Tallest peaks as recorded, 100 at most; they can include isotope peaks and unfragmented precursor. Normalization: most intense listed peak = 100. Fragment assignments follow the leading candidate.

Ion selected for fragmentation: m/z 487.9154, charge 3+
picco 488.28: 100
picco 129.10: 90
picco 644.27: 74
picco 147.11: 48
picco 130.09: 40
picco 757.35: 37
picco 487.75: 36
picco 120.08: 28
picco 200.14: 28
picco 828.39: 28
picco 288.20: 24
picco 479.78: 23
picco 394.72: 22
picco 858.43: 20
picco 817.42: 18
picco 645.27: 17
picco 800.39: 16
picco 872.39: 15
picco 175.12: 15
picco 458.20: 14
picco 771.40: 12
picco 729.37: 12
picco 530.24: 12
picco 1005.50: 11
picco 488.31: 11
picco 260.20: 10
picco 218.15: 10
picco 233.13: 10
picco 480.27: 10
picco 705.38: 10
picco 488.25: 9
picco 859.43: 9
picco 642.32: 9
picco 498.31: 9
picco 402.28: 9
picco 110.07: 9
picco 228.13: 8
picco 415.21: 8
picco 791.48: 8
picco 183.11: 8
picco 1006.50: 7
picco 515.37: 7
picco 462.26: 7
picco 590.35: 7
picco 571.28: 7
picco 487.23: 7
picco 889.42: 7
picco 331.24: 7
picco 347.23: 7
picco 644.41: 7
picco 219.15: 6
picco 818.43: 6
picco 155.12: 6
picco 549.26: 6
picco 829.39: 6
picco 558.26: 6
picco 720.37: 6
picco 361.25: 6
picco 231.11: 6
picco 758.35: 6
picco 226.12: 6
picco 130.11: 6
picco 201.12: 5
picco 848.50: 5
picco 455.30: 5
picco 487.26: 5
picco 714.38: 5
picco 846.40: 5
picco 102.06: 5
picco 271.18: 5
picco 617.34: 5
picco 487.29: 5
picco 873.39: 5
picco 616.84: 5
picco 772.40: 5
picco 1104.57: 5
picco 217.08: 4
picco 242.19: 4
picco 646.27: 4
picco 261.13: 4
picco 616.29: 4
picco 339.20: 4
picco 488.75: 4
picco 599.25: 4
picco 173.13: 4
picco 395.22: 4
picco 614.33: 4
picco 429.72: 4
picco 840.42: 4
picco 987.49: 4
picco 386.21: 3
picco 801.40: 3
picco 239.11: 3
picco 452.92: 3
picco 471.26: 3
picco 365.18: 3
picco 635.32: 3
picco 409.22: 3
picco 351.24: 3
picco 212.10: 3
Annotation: 147.11 [y1 +K]; 260.20 [y2 +L]; 347.23 [y3 +S]; 462.26 [y4 +D]; 590.35 [y5 +K]; 705.38 [y6 +D]; 530.24 [b4]; 872.39 [b7 +NID]; 558.26 [b9^2+ +KD]; 129.10 [y1-H2O]; 130.09 [y1-NH3]; 242.19 [y2-H2O]; 549.26 [b9-H2O^2+]; 231.11 [a2]; 471.26 [int(NIDK)]; 102.06 [immonium E]; 120.08 [immonium F]; 130.11 [y1-H2O M+1]; 873.39 [b7 M+1]
Sequence: (-18.01)-EFRDNIDKDSLK [99%]
Precursor mass error: -1.1 ppm
Bond coverage: 7 of 11
Observed mass: 1460.724 Da
Stretches of unproven order: E1-D4, N5-I6

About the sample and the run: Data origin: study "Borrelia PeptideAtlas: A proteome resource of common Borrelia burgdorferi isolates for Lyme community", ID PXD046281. Sample source (organism): Borreliella burgdorferi. Recorded for this sample: run type: fraction series; strain: B31-5A4; extract: total proteome, high pH reversed-phase fractionation; fraction: fraction 9.